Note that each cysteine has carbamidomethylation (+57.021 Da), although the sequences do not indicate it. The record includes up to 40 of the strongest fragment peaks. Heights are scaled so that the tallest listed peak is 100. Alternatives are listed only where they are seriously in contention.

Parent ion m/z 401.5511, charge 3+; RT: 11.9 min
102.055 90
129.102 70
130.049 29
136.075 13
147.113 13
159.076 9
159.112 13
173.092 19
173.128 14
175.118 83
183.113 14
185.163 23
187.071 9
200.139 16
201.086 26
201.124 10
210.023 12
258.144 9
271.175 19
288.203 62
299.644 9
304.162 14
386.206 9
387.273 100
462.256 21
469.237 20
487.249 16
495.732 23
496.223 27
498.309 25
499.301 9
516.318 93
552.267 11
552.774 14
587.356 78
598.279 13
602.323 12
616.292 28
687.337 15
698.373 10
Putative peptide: AKGETEAEVIR
P(correct): 99%
Modified residues: none
Molecular formula: C50H87N15O19
Calculated mass: 1201.6303 Da
Intensity explained: 69%
Bonds covered: 8 of 10
Protein match: Flotillin-like protein FloT (floT, O32076)
Protein positions: 375-385
Species: Bacillus subtilis
Observed mass: 1201.631 Da
Order taken from the database: A1-K2, G3-E4
Fragment annotation:
| m/z | ion |
|---|---|
| 102.055 | imm E |
| 159.076 | internal GE-CO |
| 173.092 | internal EA-CO |
| 175.118 | y1 |
| 183.113 | b2-NH3 |
| 187.071 | internal GE |
| 200.139 | b2 |
| 201.086 | internal EA |
| 271.175 | y2-NH3 |
| 288.203 | y2 |
| 299.644 | b6-H2O²⁺ |
| 386.206 | b4 |
| 387.273 | y3 |
| 469.237 | b5-H2O |
| 487.249 | b5 |
| 498.309 | y4-H2O |
| 516.318 | y4 |
| 587.356 | y5 |
| 598.279 | b6-H2O |
| 616.292 | b6 |
| 687.337 | b7 |
| 698.373 | y6-H2O |

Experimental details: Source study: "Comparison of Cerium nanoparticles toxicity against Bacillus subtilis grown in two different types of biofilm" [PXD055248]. In terms of species, the sample is from Bacillus subtilis. The study compares the proteome of Bacillus subtilis grown in two biofilm modes, pellicle biofilm and swarming, and the bacterial response to cerium oxide and SiO2 nanoparticles at high and low concentrations in each mode. Shotgun proteomics was used to find differences linked to growth mode, such as sporulation, and to nanoparticle exposure, such as iron homeostasis. Cell pellets lysed in urea/CTAB buffer, proteins embedded in photopolymerised polyacrylamide plugs, reduced, alkylated, in-gel trypsin digestion; nanoLC C18 (nanoACQUITY) coupled to Q Exactive Plus, positive mode, top-10 data-dependent HCD. Sample details: strain: NCIB3610. Proteins were subjected to digestion with trypsin.